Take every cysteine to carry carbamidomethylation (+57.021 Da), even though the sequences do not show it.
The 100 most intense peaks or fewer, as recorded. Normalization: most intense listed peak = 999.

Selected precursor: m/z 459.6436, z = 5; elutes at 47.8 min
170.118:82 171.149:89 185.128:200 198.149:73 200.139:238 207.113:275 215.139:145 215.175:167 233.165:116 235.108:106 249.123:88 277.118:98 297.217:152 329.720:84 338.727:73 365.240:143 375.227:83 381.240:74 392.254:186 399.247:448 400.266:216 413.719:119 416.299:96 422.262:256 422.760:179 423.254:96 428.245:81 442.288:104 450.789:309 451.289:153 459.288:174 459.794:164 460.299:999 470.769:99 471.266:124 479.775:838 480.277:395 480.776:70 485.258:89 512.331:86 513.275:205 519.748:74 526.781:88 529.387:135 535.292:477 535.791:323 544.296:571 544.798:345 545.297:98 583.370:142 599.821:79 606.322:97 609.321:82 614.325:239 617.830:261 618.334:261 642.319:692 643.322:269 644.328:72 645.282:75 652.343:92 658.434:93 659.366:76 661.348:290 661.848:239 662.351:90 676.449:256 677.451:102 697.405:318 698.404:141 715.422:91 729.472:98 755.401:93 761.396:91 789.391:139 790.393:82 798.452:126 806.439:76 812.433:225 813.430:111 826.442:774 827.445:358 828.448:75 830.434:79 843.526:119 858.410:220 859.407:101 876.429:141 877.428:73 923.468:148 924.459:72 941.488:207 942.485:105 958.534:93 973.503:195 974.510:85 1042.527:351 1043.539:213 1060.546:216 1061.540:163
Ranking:
* AIIRENEFSFEDNAIRGGKK (prob. 99%)
Chemical formula: C100H160N30O32
Backbone bonds with an ion: 10 of 19
Protein match: Chromodomain-helicase-DNA-binding protein 4 (CHD4, Q14839)
Protein positions: 814-833
Species: Homo sapiens
Precursor neutral mass: 2293.182 Da
Order taken from the database: A1-I2, I3-N6, I15-K20
Peaks accounted for: b2 185.128 | internal-FS-28 207.113 | internal-FS 235.108 | internal-EF-28 249.123 | internal-EF 277.118 | y6^2 329.720 | y7^2 365.240 | internal-RGGK 399.247 | b7^2 413.719 | y8^2 422.262 | y8^2 iso1 422.760 | y9-18^2 470.769 | y9-17^2 471.266 | y9^2 479.775 | y9^2 iso1 480.277 | y9^2 iso2 480.776 | internal-IREN 513.275 | y10-18^2 535.292 | y10-18^2 iso1 535.791 | y10^2 544.296 | y10^2 iso1 544.798 | y10^2 iso2 545.297 | y11-17^2 609.321 | y11^2 617.830 | y11^2 iso1 618.334 | y12-18^2 652.343 | y6 658.434 | y12^2 661.348 | y12^2 iso1 661.848 | y12^2 iso2 662.351 | b6 697.405 | b6 iso1 698.404 | y7 729.472 | a7 798.452 | b7 826.442 | b7 iso1 827.445 | b7 iso2 828.448 | y8 843.526 | y9 958.534 | b8 973.503 | b8 iso1 974.510 | b9-18 1042.527 | b9-18 iso1 1043.539 | b9 1060.546

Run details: The sample was sourced from Homo sapiens. The proteins underwent trypsin digestion. The experiment used HCD for fragmentation.